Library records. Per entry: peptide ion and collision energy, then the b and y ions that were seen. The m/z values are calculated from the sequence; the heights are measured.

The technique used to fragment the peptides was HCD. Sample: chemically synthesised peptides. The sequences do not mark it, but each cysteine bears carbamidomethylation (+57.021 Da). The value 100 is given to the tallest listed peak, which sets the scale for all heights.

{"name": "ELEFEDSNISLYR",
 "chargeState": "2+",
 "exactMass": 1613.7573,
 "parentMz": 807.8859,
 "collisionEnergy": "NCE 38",
 "msms": {"852.457": [100, "y7"],"967.484": [94, "y8"],"1096.527": [69, "y9"],"538.298": [68, "y4"],"1243.595": [58, "y10"],"243.134": [51, "b2"],"175.119": [45, "y1"],"338.182": [26, "y2"],"651.382": [26, "y5"],"765.425": [23, "y6"],"1372.638": [23, "y11"],"451.266": [20, "y3"],"372.177": [16, "b3"]}}

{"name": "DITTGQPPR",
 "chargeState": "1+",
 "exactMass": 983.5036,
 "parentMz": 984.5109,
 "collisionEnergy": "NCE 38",
 "msms": {"369.224": [100, "y3"],"869.484": [100, "y8"],"175.119": [47, "y1"],"229.118": [41, "b2"],"330.166": [25, "b3"],"554.305": [19, "y5"],"655.352": [16, "y6"],"756.400": [16, "y7"],"272.172": [12, "y2"],"497.283": [6, "y4"],"616.294": [6, "b6"]}}

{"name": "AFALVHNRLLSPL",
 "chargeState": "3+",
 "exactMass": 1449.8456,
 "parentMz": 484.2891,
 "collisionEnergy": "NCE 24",
 "msms": {"616.877": [100, "y11^2+"],"611.856": [66, "b11^2+"],"229.155": [35, "y2"],"690.411": [20, "y12^2+"],"219.113": [18, "b2"],"316.187": [10, "y3"],"568.340": [10, "b10^2+"],"475.283": [8, "y8^2+"],"581.359": [8, "y10^2+"],"524.817": [6, "y9^2+"],"511.798": [5, "b9^2+"],"290.150": [3, "b3"],"455.256": [3, "b8^2+"],"812.499": [3, "y7"],"949.558": [3, "y8"],"132.102": [2, "y1"],"403.234": [1, "b4"],"660.383": [1, "b12^2+"],"1048.626": [1, "y9"]}}

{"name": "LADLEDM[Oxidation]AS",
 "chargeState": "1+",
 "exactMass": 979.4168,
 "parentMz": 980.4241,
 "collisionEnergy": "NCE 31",
 "msms": {"300.155": [100, "b3"],"657.309": [22, "b6"],"439.149": [17, "y4"],"413.239": [16, "b4"],"542.282": [15, "b5"],"185.128": [12, "b2"],"324.122": [11, "y3"],"804.344": [8, "b7"],"875.382": [7, "b8"],"681.276": [6, "y6"]}}

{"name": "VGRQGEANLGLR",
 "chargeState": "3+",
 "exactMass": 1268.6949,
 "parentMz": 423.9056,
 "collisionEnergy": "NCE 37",
 "msms": {"345.224": [100, "y3"],"175.119": [65, "y1"],"627.321": [51, "b6"],"458.309": [47, "y4"],"812.401": [47, "b8"],"572.352": [36, "y5"],"585.821": [34, "y11^2+"],"698.358": [22, "b7"],"643.389": [16, "y6"],"288.203": [13, "y2"],"498.278": [11, "b5"],"313.198": [6, "b3"],"157.097": [5, "b2"],"957.511": [3, "y9"]}}

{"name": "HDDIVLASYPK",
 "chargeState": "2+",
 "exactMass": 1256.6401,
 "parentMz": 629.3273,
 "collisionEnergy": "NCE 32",
 "msms": {"244.166": [100, "y2"],"253.093": [36, "b2"],"580.273": [28, "b5"],"1120.589": [22, "y10"],"368.120": [21, "b3"],"481.204": [21, "b4"],"693.357": [18, "b6"],"1005.562": [17, "y9"],"764.394": [16, "b7"],"851.426": [14, "b8"],"407.229": [13, "y3"],"147.113": [12, "y1"],"678.382": [11, "y6"],"777.451": [11, "y7"],"565.298": [9, "y5"],"494.261": [8, "y4"],"1014.489": [8, "b9"],"890.535": [6, "y8"],"347.182": [3, "b6^2+"],"382.701": [3, "b7^2+"],"426.217": [2, "b8^2+"]}}

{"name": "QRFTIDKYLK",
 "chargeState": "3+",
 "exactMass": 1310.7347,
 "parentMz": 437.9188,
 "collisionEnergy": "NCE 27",
 "msms": {"533.283": [100, "b4"],"666.382": [88, "y5"],"646.367": [46, "b5"],"147.113": [42, "y1"],"423.260": [34, "y3"],"761.394": [32, "b6"],"551.355": [26, "y4"],"583.322": [25, "b9^2+"],"333.695": [17, "y5^2+"],"779.466": [17, "y6"],"526.780": [16, "b8^2+"],"260.197": [15, "y2"],"267.145": [13, "b4^2+"],"276.181": [12, "y4^2+"],"390.237": [10, "y6^2+"],"285.167": [6, "b2"],"889.489": [6, "b7"],"381.201": [3, "b6^2+"],"440.761": [3, "y7^2+"],"445.248": [2, "b7^2+"]}}

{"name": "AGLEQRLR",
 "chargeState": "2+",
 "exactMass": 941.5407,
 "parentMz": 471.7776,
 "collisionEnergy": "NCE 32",
 "msms": {"175.119": [100, "y1"],"286.685": [69, "y4^2+"],"655.352": [19, "b6"],"129.066": [17, "b2"],"436.259": [17, "y7^2+"],"242.150": [14, "b3"],"288.203": [14, "y2"],"768.436": [13, "b7"],"407.748": [9, "y6^2+"],"371.193": [7, "b4"],"351.206": [6, "y5^2+"],"701.405": [6, "y5"],"572.363": [5, "y4"],"444.304": [2, "y3"],"499.251": [2, "b5"],"328.180": [1, "b6^2+"],"814.489": [1, "y6"]}}

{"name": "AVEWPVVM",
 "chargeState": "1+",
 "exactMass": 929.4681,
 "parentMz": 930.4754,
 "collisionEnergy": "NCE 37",
 "msms": {"171.113": [100, "b2"],"249.127": [45, "y2"],"300.155": [44, "b3"],"445.248": [21, "y4"],"150.058": [11, "y1"],"486.235": [8, "b4"],"583.287": [8, "b5"],"348.195": [3, "y3"],"631.327": [2, "y5"],"682.356": [1, "b6"]}}

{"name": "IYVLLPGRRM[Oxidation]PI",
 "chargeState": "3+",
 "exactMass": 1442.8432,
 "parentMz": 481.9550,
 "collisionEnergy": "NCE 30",
 "msms": {"584.355": [100, "y10^2+"],"665.887": [51, "y11^2+"],"534.821": [32, "y9^2+"],"277.155": [20, "b2"],"478.279": [9, "y8^2+"],"376.223": [5, "b3"],"421.737": [5, "y7^2+"],"229.155": [2, "y2"],"132.102": [1, "y1"],"489.307": [1, "b4"]}}

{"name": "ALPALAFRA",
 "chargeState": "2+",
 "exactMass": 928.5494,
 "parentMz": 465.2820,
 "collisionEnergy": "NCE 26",
 "msms": {"373.221": [100, "y7^2+"],"745.436": [27, "y7"],"577.346": [21, "y5"],"648.383": [14, "y6"],"464.262": [10, "y4"],"185.128": [5, "b2"],"282.181": [4, "b3"],"393.224": [3, "y3"],"353.218": [2, "b4"]}}

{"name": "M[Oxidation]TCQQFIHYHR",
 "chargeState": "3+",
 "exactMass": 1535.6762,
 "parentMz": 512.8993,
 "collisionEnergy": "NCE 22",
 "msms": {"644.804": [100, "y9^2+"],"695.328": [46, "y10^2+"],"564.789": [28, "y8^2+"],"249.090": [21, "b2"],"436.730": [18, "y6^2+"],"500.759": [18, "y7^2+"],"612.300": [15, "y4"],"306.654": [10, "y4^2+"],"175.119": [8, "y1"],"475.241": [8, "y3"],"312.178": [5, "y2"],"363.196": [5, "y5^2+"],"409.121": [5, "b3"],"531.728": [3, "b8^2+"],"665.238": [3, "b5"],"681.790": [3, "b10^2+"],"812.307": [3, "b6"]}}

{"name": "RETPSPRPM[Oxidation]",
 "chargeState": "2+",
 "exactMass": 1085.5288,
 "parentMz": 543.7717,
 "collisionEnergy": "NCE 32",
 "msms": {"412.722": [100, "b7^2+"],"263.106": [86, "y2"],"571.283": [40, "b5"],"700.345": [30, "y6"],"461.249": [24, "b8^2+"],"801.392": [20, "y7"],"286.151": [16, "b2"],"387.199": [16, "b3"],"930.435": [14, "y8"],"166.053": [6, "y1"],"824.437": [6, "b7"],"516.260": [4, "y4"]}}